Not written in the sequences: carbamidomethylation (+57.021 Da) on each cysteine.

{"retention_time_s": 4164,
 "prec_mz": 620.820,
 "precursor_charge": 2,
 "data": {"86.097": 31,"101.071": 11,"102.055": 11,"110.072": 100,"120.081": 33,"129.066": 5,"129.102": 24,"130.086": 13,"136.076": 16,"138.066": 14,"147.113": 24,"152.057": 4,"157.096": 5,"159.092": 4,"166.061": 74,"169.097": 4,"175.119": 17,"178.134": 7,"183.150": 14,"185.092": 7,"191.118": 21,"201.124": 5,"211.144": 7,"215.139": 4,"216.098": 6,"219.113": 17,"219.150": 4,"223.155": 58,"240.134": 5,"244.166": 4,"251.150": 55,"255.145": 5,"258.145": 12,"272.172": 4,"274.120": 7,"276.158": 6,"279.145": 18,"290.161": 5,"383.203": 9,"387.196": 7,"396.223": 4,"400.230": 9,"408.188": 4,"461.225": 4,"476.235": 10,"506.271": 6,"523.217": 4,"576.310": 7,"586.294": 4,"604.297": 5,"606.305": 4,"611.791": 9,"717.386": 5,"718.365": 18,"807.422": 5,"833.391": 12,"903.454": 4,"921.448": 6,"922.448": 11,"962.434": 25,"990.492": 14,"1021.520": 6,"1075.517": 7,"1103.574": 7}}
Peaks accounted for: y_1+ +K (147.113); y_2+ +E (276.158); y_4+ +AE (476.235); y_5+ +Q (604.297); y_6+ +L (717.386); y_7+ +W (903.454); y_8+ +S (990.492); y_9+ +L (1103.574); b_2+ +HL (251.150); b_6++ (383.203); y_1-H2O+ (129.102); y_1-NH3+ (130.086); y_2-H2O+ (258.145); y_5-H2O+ (586.294); a_2+ (223.155); int LS (201.124); int SW (274.120); immonium L/I (86.097); immonium Q (101.071); immonium E (102.055); immonium H (110.072); immonium W (159.092)
Possible sequences:
  HLSWLQAEEK | high, 99%
Calculated monoisotopic mass: 1239.6248 Da | Bonds covered: 8 of 9 | Measured neutral mass: 1239.625 Da

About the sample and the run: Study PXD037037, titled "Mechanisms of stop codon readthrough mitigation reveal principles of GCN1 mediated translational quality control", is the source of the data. Species listed for the study: Caenorhabditis elegans and Homo sapiens. Digest: trypsin. MS2 spectra: HCD, acquired on Q Exactive HF.